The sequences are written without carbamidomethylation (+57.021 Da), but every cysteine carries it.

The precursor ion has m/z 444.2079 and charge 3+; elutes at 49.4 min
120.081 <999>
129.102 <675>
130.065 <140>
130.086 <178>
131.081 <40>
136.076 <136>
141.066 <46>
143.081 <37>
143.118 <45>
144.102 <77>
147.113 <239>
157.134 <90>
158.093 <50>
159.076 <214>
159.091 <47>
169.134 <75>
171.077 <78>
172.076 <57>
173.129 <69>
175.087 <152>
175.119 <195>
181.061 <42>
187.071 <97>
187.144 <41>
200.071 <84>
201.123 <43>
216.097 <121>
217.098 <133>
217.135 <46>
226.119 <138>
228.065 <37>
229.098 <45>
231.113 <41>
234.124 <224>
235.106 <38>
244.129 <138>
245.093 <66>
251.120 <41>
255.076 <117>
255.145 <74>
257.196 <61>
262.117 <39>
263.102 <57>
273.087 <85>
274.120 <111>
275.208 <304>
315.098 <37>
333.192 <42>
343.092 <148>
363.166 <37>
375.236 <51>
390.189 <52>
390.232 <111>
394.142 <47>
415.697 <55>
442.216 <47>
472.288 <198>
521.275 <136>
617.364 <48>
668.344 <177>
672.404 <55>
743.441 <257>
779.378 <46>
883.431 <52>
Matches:
1) NFDASQFMDKK [99%]
Formula: C58H87N15O19S
Theoretical neutral mass: 1329.6023 Da
Intensity explained: 47%
Bonds covered: 7 of 10
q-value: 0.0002
From protein: 3-oxoacyl-[acyl-carrier-protein] synthase 2 (fabF, Q73RP7)
Neutral mass: 1329.602 Da
Fragment ions: {"120.081": "Imm-F", "129.102": "y1-H2O", "130.086": "y1-NH3", "147.113": "y1", "234.124": "a2", "245.093": "b2-NH3", "257.196": "y2-H2O", "262.117": "b2", "275.208": "y2", "363.166": "int(SQF)", "390.189": "y6-NH3++", "390.232": "y3", "394.142": "int(FMD)", "442.216": "y7++", "521.275": "y4", "668.344": "y5", "779.378": "y6-NH3", "883.431": "y7"}

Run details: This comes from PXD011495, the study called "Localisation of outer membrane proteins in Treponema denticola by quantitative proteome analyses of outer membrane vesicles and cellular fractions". Taxonomy: Treponema denticola ATCC 35405. Digestion of the proteins employed trypsin. Spectra from Q Exactive.